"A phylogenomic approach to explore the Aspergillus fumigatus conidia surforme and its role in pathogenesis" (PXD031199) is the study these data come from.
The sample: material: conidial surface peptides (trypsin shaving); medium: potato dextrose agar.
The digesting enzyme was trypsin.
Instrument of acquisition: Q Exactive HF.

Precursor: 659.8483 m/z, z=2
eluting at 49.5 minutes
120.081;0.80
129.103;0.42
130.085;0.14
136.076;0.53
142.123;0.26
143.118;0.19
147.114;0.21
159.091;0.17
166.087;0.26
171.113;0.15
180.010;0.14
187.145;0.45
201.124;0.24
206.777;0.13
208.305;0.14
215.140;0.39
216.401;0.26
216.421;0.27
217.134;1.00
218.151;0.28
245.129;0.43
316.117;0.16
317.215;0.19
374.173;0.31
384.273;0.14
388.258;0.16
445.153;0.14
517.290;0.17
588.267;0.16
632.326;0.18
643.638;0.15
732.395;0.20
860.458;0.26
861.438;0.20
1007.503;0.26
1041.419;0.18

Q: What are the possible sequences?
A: ITPFEVDEAVAK, 0.99

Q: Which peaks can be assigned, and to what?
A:
| m/z | ion |
|---|---|
| 120.081 | imm F |
| 129.103 | y1-H2O |
| 130.085 | y1-NH3 |
| 147.114 | y1 |
| 187.145 | a2 |
| 201.124 | y2-NH3 |
| 215.140 | b2 |
| 218.151 | y2 |
| 316.117 | DEA internal |
| 317.215 | y3 |
| 374.173 | PFE internal |
| 388.258 | y4 |
| 517.290 | y5 |
| 588.267 | PFEVD internal |
| 632.326 | y6 |
| 1007.503 | y9 |